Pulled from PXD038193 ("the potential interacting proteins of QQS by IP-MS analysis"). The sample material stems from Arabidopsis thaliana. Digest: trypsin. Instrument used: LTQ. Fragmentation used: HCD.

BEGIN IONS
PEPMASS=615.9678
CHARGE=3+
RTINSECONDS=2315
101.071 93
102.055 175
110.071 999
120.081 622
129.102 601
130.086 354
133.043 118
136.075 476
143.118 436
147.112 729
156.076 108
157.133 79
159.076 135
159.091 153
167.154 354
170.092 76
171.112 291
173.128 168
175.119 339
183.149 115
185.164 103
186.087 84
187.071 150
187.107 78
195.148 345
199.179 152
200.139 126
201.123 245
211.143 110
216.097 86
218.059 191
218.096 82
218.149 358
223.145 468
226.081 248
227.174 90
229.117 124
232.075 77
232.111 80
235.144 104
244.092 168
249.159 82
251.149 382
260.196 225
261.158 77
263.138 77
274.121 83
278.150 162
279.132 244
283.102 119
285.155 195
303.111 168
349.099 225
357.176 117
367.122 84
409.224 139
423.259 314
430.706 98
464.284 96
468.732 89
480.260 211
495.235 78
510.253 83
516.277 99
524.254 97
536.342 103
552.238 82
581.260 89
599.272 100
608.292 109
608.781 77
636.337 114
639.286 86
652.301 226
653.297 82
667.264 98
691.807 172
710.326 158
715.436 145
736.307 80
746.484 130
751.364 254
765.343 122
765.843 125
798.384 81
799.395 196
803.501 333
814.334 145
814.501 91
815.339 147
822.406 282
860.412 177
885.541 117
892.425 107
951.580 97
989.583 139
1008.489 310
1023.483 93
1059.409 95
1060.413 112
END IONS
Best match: HLC[Carbamidomethyl]VEAISHYGDFVAK [near certain, 99%]
Molecular formula: C83H124N22O24S
Monoisotopic mass: 1844.8880 Da
Error: -3.5 ppm
Intensity explained: 37%
Bond coverage: 12 of 15
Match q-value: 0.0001
Neutral mass: 1844.882 Da
Order not fixed by the main ion series: H1-L2, C3-V4, G11-D12
Ions assigned: 102.055: imm E, 110.071: imm H, 120.081: imm F, 129.102: y1-H2O, 130.086: y1-NH3, 133.043: imm C(cam), 136.075: imm Y, 147.112: y1, 200.139: y2-H2O, 201.123: y2-NH3, 218.149: y2, 251.149: b2, 464.284: y4, 468.732: y8(2+), 510.253: b4, 524.254: b9(2+), 636.337: y6, 639.286: b5, 691.807: b12(2+), 710.326: b6, 765.343: b13(2+), 765.843: b13(2+)+i, 798.384: y14(2+), 799.395: y7, 892.425: b8-H2O, 1023.483: y9